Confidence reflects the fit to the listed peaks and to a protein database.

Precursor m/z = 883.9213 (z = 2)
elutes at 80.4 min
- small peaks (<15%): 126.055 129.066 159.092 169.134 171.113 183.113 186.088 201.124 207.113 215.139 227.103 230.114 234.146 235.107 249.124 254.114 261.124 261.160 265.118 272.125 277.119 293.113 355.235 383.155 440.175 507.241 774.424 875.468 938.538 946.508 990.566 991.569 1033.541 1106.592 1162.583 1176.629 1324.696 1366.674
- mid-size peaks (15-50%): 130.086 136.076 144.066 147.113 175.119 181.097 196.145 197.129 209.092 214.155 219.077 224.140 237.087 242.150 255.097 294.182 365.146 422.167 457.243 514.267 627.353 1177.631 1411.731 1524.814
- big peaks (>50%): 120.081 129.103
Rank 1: [Acetyl]-ETQGFESATFLGYFK - 0.75
Fragment assignments:
147.113 → y1
294.182 → y2
457.243 → y3
514.267 → y4
627.353 → y5
774.424 → y6
875.468 → y7
946.508 → y8
1033.541 → y9
1162.583 → y10
1366.674 → y12
129.103 → y1-18
130.086 → y1-17
255.097 → b2-18
383.155 → b3-18
440.175 → b4-18
144.066 → a1
120.081 → imm(F)
136.076 → imm(Y)

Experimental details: The proteins had been digested by trypsin. Precursors were fragmented using HCD; instrument: Q Exactive.